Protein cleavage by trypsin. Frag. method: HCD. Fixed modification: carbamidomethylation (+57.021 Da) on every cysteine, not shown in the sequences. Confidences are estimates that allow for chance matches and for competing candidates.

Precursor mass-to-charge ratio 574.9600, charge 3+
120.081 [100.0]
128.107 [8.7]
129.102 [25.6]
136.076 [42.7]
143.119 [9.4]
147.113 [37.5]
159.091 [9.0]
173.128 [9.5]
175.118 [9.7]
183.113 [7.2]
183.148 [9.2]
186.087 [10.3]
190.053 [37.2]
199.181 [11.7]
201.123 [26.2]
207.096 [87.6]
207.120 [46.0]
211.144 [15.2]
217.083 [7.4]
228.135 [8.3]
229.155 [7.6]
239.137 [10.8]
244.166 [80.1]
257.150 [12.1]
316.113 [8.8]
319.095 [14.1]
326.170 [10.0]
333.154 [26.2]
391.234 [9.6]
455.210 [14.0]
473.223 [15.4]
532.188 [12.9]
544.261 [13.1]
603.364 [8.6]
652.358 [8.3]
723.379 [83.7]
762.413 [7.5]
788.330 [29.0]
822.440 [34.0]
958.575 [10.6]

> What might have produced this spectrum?
[Acetyl]-ITSEAEDLVANFFPK (99%)

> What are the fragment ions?
147.113 (y1), 244.166 (y2), 391.234 (y3), 723.379 (y6), 257.150 (b2), 473.223 (b4), 544.261 (b5), 788.330 (b7), 129.102 (y1-H2O), 239.137 (b2-H2O), 326.170 (b3-H2O), 455.210 (b4-H2O), 128.107 (a1), 229.155 (a2), 186.087 (int. AN), 217.083 (int. SE), 316.113 (int. AED), 333.154 (int. ANF), 120.081 (imm(F))

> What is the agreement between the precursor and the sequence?
By calculation the m/z is 574.9577, which means an error of +4.0 ppm.

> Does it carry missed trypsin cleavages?
No missed cleavages.

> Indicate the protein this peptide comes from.
Proteasome activator complex subunit 3 (PSME3, P61289), residues 22 to 36.

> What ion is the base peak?
That's imm(F) at m/z 120.081, in other words the immonium ion of phenylalanine.